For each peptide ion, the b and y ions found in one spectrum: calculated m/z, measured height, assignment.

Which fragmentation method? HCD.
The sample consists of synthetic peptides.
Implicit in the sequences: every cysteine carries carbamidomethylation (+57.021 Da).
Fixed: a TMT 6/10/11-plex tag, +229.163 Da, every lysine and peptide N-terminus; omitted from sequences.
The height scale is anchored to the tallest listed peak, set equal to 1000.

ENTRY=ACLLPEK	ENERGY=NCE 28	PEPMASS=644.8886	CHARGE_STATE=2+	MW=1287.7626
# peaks
301.2073 | 190 [b1]
376.2757 | 240 [y1]
461.2380 | 190 [b2]
505.3183 | 30 [y2]
574.3220 | 380 [b3]
602.3711 | 1000 [y3]
687.4061 | 720 [b4]
715.4551 | 230 [y4]
828.5392 | 70 [y5]
913.5015 | 90 [b6]
988.5699 | 120 [y6]

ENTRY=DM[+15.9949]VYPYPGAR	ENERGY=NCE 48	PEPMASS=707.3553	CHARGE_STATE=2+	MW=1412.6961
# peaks
175.1190 | 681 [y1]
246.1561 | 77 [y2]
303.1775 | 44 [y3]
345.1971 | 1000 [b1]
400.2303 | 615 [y4]
492.2325 | 165 [b2]
563.2936 | 132 [y5]
591.3010 | 121 [b3]
660.3464 | 187 [y6]
754.3643 | 33 [b4]
823.4097 | 55 [y7]
922.4781 | 77 [y8]

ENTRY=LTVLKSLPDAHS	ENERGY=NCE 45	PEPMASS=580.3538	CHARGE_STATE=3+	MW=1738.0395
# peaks
243.1088 | 490 [y2]
314.1459 | 150 [y3]
343.2543 | 450 [b1]
444.3019 | 390 [b2]
507.3598 | 630 [b5^2]
526.2256 | 50 [y5]
543.3704 | 450 [b3]
550.8758 | 1000 [b6^2]
607.4178 | 450 [b7^2]
639.3097 | 10 [y6]
656.4544 | 250 [b4]
713.4577 | 900 [b9^2]
748.9763 | 30 [b10^2]
1013.7123 | 20 [b5]
1100.7444 | 20 [b6]